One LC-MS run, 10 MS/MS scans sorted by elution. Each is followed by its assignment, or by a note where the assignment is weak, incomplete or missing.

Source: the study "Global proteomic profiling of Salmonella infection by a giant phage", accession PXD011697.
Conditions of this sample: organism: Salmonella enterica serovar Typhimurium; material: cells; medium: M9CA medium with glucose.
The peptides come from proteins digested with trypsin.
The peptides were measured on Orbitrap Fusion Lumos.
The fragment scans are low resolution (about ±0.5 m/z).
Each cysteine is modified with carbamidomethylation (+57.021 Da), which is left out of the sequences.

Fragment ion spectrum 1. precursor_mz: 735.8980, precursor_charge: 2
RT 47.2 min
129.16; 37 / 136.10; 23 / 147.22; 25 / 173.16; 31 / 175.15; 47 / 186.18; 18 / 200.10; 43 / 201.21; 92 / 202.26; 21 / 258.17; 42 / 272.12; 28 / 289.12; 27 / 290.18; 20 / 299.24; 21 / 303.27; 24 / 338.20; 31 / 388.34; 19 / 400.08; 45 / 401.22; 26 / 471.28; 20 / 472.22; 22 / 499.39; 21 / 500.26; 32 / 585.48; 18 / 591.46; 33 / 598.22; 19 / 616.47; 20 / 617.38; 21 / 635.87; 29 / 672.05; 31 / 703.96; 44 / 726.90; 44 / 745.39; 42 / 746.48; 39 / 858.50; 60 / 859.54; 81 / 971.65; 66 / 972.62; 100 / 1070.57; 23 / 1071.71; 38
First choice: AEAQVIIEQAN(deam)KR
Certainty: 50%
Lower-ranked matches: AEAQVIIEQ(deam)ANKR, 20%; AEAQ(deam)VIIEQANKR, 15%
These differ only in where the modification sits.
Labelled peaks, assuming the first: a2 (173.16) | y1 (175.15) | b2 (201.21) | b3 (272.12) | y2 (303.27) | a5 (471.28) | y4-NH3 (472.22) | b5 (499.39) | y5 (617.38) | y11²⁺ (635.87) | p-H2O²⁺ (726.90) | y6 (746.48) | y7 (859.54) | y8 (972.62) | y9 (1071.71)

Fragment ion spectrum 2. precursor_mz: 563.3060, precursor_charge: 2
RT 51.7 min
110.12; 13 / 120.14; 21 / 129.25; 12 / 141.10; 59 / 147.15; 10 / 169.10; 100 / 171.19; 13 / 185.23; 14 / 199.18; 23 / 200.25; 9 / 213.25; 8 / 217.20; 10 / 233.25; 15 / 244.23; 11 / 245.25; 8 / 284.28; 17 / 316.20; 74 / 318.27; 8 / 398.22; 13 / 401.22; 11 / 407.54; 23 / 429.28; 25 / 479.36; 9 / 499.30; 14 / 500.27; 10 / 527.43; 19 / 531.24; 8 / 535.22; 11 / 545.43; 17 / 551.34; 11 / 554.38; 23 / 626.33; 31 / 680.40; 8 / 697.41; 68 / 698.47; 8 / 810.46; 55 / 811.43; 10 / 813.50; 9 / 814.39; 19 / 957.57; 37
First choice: (+26)-AAFLAVENHK
Certainty: 85%
Labelled peaks: H immonium (110.12) | F immonium (120.14) | a2 (141.10) | y1 (147.15) | b2 (169.10) | y2 (284.28) | b3 (316.20) | y3 (398.22) | a4 (401.22) | b4 (429.28) | y8²⁺ (479.36) | y4 (527.43) | p-H2O²⁺ (554.38) | y5 (626.33) | y6-NH3 (680.40) | y6 (697.41) | y6 M+1 (698.47) | y7 (810.46) | y7 M+1 (811.43) | y8 (957.57)

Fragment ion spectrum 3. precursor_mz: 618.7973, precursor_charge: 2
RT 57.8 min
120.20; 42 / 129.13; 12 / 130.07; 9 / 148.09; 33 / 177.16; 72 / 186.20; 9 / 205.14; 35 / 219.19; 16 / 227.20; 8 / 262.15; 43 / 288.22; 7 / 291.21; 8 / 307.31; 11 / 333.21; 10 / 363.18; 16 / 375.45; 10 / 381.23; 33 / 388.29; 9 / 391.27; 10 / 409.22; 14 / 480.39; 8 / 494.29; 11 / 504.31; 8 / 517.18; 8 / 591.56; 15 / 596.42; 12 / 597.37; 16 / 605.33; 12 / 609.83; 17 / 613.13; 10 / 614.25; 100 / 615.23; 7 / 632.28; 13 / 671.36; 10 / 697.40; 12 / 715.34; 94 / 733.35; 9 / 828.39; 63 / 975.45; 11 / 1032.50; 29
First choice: GFGFITPED(-h2o)GSK
Certainty: 75%
Lower-ranked matches: GFGFITPE(-h2o)DGSK, 10%
These differ only in where the modification sits.
Labelled peaks, assuming the first: F immonium (120.20) | y1-H2O (129.13) | a2 (177.16) | b2 (205.14) | b3 (262.15) | y3 (291.21) | a4 (381.23) | y4 (388.29) | b4-H2O (391.27) | b4 (409.22) | a5 (494.29) | b5-H2O (504.31) | y5 (517.18) | b6-H2O (605.33) | p-H2O²⁺ (609.83) | y6 (614.25) | y6 M+1 (615.23) | y7-H2O (697.40) | y7 (715.34) | y8 (828.39) | y9 (975.45) | y10 (1032.50)

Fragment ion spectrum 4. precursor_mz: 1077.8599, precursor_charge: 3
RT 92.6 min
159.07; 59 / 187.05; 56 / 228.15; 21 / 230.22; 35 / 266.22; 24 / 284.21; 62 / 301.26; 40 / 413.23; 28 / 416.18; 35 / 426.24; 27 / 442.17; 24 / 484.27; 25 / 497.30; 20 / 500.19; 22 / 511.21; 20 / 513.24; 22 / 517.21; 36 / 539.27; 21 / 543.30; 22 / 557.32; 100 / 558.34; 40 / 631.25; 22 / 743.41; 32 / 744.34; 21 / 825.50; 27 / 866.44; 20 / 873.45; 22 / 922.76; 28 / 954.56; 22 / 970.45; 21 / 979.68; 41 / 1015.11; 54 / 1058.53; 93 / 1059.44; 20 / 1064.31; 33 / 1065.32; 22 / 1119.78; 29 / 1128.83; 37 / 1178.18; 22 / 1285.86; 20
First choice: DANDTGSTDVQVALLTAQINHLQ(deam)GHFAEHK
Certainty: 65%
Lower-ranked matches: DANDTGSTDVQVALLTAQIN(deam)HLQGHFAEHK, 20%; DANDTGSTDVQVALLTAQ(deam)INHLQGHFAEHK, 10%
These differ only in where the modification sits.
Labelled peaks, assuming the first: a2 (159.07) | b2 (187.05) | y2-H2O (266.22) | y2 (284.21) | b3 (301.26) | y3 (413.23) | b4 (416.18) | y4 (484.27) | b5-NH3 (500.19) | b5 (517.21) | y5 (631.25) | y7 (825.50) | y15²⁺ (866.44) | y16²⁺ (922.76) | y8 (954.56) | y17-H2O²⁺ (970.45) | y17²⁺ (979.68) | y18²⁺ (1015.11) | y19²⁺ (1064.31) | y20-H2O²⁺ (1119.78) | y20²⁺ (1128.83) | y21²⁺ (1178.18)

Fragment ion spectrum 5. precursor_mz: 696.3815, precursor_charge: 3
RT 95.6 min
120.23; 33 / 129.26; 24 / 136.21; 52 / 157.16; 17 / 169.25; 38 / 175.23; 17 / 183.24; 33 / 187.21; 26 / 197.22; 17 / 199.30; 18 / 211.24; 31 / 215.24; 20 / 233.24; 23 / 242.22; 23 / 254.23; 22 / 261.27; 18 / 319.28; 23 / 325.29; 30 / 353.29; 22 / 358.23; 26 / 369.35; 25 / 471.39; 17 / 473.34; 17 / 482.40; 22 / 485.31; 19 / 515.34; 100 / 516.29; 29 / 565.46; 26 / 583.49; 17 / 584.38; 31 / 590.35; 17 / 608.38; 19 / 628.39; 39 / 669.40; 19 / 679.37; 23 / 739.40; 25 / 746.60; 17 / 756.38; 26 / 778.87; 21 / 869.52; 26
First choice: not identified

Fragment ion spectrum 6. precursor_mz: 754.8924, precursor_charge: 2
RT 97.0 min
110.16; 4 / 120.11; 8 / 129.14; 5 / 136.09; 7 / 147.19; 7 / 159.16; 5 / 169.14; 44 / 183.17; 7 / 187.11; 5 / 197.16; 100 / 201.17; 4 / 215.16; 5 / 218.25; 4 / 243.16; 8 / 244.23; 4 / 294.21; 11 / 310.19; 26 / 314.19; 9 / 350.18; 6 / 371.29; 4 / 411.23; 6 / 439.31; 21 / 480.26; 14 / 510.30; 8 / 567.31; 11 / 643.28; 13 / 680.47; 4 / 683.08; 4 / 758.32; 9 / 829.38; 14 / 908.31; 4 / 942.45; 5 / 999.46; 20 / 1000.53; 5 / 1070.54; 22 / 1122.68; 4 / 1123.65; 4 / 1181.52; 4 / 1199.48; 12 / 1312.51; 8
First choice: (+26)-VAIEAGIADYWFK
Certainty: 85%
Labelled peaks: F immonium (120.11) | y1-H2O (129.14) | Y immonium (136.09) | y1 (147.19) | W immonium (159.16) | a2 (169.14) | b2 (197.16) | y2 (294.21) | b3 (310.19) | a4 (411.23) | b4 (439.31) | y3 (480.26) | b5 (510.30) | b6 (567.31) | y4 (643.28) | b7 (680.47) | y5 (758.32) | y6 (829.38) | y7 (942.45) | y8 (999.46) | y8 M+1 (1000.53) | y9 (1070.54) | y10-H2O (1181.52) | y10 (1199.48) | y11 (1312.51)

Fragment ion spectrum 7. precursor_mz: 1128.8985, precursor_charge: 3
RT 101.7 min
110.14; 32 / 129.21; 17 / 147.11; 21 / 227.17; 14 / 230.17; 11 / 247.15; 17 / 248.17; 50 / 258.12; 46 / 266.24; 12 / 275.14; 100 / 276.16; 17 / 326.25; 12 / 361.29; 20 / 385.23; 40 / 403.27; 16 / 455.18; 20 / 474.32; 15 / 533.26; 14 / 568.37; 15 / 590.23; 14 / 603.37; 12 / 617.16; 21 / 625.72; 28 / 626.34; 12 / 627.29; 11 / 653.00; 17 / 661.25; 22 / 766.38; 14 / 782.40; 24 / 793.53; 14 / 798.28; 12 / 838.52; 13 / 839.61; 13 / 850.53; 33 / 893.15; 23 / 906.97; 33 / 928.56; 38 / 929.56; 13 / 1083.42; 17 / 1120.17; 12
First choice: HHQTYVNNANAALENLPEFASLPVEELITK, carrying a sodium ion in place of a proton (+21.982 Da) at an undetermined site
Certainty: 90%
Labelled peaks: H immonium (110.14) | y1-H2O or b2-H2O²⁺ (129.21) | y1 (147.11) | y2-H2O (230.17) | a2 (247.15) | y2 (248.17) | b2 (275.14) | y3 (361.29) | b3-H2O (385.23) | b3 (403.27) | y4 (474.32) | b9²⁺ (533.26) | b10²⁺ (590.23) | y5 (603.37) | b11²⁺ (625.72) | b12²⁺ (661.25) | b6 (766.38) | b14²⁺ or b21³⁺ (782.40) | b15²⁺ (839.61) | y8 (928.56) | y8 M+1 (929.56) | y29³⁺ (1083.42) | b20-H2O²⁺ (1120.17)

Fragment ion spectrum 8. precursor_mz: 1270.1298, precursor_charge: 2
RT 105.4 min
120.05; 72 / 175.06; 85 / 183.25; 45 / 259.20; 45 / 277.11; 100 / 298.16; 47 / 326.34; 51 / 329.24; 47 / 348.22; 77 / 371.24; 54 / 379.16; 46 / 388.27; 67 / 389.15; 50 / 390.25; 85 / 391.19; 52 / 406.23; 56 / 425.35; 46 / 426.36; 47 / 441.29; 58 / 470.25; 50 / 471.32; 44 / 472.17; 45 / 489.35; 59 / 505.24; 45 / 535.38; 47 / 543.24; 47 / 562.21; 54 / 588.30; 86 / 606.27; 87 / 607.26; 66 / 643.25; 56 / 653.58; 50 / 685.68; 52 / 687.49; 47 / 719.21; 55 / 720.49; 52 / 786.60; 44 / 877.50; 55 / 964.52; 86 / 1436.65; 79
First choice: EEFEALGVDLPIM(ox)ISGTITDASGR at M+2
Certainty: 90%
Labelled peaks: F immonium (120.05) | y1 (175.06) | b2 (259.20) | b3-H2O (388.27) | y4 (390.25) | b3 (406.23) | y5 (505.24) | b5-H2O (588.30) | y6 or b5 (606.27) | b6 or y7 (719.21) | y9 (877.50) | y10 (964.52)

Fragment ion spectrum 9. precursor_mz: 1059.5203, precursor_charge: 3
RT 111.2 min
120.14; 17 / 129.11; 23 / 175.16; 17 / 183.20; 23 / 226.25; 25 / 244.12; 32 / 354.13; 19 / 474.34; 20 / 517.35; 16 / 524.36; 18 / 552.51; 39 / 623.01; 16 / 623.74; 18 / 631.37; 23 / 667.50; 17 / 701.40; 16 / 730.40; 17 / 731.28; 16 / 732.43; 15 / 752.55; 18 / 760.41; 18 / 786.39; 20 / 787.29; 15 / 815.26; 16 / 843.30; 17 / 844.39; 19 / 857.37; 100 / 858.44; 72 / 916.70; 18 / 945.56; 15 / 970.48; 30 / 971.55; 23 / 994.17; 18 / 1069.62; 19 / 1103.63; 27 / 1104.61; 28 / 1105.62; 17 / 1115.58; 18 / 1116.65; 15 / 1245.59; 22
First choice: LGSEVGSGM(ox)VAVRISPDMEMAVVGTPEHFR at M+2
Certainty: 65%
Lower-ranked matches: LGSEVGSGMVAVRISPDMEM(ox)AVVGTPEHFR at M+2, 5%
These differ only in where the modification sits.
Labelled peaks, assuming the first: F immonium (120.14) | y1 (175.16) | b5²⁺ (244.12) | b12²⁺ (552.51) | b15²⁺ (730.40) | y13²⁺ (752.55) | y6 (786.39) | y7 (843.30) | b12 (1103.63) | b25²⁺ (1245.59)

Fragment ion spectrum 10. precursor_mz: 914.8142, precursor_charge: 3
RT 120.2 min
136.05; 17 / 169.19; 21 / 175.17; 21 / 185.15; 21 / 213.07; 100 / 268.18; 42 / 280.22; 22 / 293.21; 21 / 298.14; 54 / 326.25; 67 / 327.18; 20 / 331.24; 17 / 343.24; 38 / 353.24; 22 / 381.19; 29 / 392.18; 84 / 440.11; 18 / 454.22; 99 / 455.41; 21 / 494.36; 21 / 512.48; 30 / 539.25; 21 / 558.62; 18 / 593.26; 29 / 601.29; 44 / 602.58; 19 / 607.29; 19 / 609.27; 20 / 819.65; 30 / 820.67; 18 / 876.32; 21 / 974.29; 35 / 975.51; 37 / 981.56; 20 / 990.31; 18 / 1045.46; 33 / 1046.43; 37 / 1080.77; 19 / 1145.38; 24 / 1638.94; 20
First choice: (+26)-EGLQFYEVIPVALIVAGTQM(ox)ATGHR
Certainty: 40%
Labelled peaks: Y immonium (136.05) | y1 (175.17) | a2 or y3²⁺ (185.15) | b2 (213.07) | a3 (298.14) | b3 (326.25) | b4 (454.22) | b4 M+1 (455.41) | b5 (601.29) | y16²⁺ (819.65) | b7-NH3 or y17²⁺ (876.32) | y9 (974.29) | b8-NH3 (975.51) | y19²⁺ (990.31) | y10 (1045.46) | y21²⁺ (1145.38)